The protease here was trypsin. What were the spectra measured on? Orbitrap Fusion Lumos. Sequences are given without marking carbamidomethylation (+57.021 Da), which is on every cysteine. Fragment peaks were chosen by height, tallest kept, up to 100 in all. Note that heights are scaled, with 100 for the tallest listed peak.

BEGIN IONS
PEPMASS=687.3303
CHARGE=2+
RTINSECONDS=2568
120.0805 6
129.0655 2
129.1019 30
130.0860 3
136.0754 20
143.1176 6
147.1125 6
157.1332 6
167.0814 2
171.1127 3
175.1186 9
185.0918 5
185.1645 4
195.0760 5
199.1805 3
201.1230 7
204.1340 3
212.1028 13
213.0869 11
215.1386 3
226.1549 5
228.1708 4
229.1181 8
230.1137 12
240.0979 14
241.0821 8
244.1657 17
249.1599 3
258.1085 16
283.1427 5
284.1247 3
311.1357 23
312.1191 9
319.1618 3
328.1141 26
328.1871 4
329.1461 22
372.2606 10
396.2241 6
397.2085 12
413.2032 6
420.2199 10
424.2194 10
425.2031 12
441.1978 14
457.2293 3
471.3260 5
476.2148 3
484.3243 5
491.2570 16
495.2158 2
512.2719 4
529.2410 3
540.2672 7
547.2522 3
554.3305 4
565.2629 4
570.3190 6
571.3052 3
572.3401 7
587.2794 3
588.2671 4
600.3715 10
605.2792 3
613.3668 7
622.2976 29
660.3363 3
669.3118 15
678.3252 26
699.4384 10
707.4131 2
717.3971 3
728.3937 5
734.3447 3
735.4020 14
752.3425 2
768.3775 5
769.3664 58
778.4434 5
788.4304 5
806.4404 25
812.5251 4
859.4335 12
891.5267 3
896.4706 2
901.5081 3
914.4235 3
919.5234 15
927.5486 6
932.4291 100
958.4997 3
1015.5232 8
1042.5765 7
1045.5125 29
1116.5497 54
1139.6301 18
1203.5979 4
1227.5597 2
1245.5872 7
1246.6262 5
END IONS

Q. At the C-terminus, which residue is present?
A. Arginine, i.e. R.

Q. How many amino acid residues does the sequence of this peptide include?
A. Its length is 12 residues.

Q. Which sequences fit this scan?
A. QEAIYFMAGTSR
Conf.: 0.99

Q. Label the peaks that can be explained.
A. 120.0805 is immonium F, 129.0655 is internal-AG, 136.0754 is immonium Y, 175.1186 is y1, 230.1137 is a2, 240.0979 is b2-H2O, 241.0821 is b2-NH3, 258.1085 is b2, 311.1357 is b3-H2O, 312.1191 is b3-NH3, 329.1461 is b3, 420.2199 is y4, 424.2194 is b4-H2O, 425.2031 is b4-NH3, 491.2570 is y5, 587.2794 is b5-H2O, 588.2671 is b5-NH3, 622.2976 is y6, 678.3252 is parent-H2O++, 734.3447 is b6-H2O, 752.3425 is y7-NH3, 769.3664 is y7, 914.4235 is y8-H2O, 932.4291 is y8, 1045.5125 is y9, 1116.5497 is y10, 1245.5872 is y11
Apparently also in the isolation window: KIGATTYALPDDLVEVKPK/3 at m/z 686.72, with 147.1125 is y1, 244.1657 is y2, 372.2606 is y3, 471.3260 is y4, 572.3401 is b6, 600.3715 is y5, 699.4384 is y6, 735.4020 is b7, 806.4404 is b8, 812.5251 is y7, 919.5234 is b9, 927.5486 is y8, 1042.5765 is y9, 1139.6301 is y10, 1246.6262 is b12